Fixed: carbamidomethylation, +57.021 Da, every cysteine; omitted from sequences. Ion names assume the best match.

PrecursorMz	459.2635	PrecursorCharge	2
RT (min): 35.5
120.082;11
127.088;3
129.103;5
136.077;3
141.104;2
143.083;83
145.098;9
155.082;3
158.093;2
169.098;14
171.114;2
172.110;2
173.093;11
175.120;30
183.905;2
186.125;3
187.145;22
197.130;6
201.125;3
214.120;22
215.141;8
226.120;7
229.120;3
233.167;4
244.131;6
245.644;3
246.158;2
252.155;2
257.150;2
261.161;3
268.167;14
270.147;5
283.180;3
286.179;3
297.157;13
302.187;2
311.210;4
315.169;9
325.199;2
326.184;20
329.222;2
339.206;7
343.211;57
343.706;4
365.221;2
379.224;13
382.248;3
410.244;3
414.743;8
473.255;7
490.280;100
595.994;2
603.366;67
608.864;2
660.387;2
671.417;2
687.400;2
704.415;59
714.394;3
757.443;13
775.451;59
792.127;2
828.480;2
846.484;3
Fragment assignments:
ion	m/z
y1 +R	175.120
y2 +A	246.158
y3 +P	343.211
y4 +F	490.280
y4^2+	245.644
y5 +L	603.366
y5^2+	302.187
y6 +T	704.415
y7 +A	775.451
y8 +A	846.484
b2 +AA	143.083
b3 +A	214.120
b4 +T	315.169
y1-NH3	158.093
y3-H2O	325.199
y3-NH3	326.184
y4-NH3	473.255
y6-H2O^2+	343.706
y7-H2O	757.443
y7-H2O^2+	379.224
y8-H2O	828.480
y8-H2O^2+	414.743
b4-H2O	297.157
b5-H2O	410.244
a3	186.125
int. PA-CO	141.104
int. AT-CO	145.098
int. AT-H2O	155.082
int. PA	169.098
int. AT	173.093
int. TL-CO	187.145
int. TL-H2O	197.130
int. TL	215.141
int. AAT-H2O	226.120
int. LF-CO	233.167
int. AAT	244.131
int. LF	261.161
int. ATL-H2O	268.167
int. ATL	286.179
imm. F	120.082
Rank 1: AAATLFPAR
Assignment confidence: very strong
PTMs: none | Backbone bonds with an ion: 8 of 8 | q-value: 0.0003 | Precursor neutral mass: 916.512 Da | Residues the ladder does not order: none

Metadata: The sample was sourced from Trichoplusia ni. The protease here was trypsin. Instrument and fragmentation method: Orbitrap Exploris 480, HCD.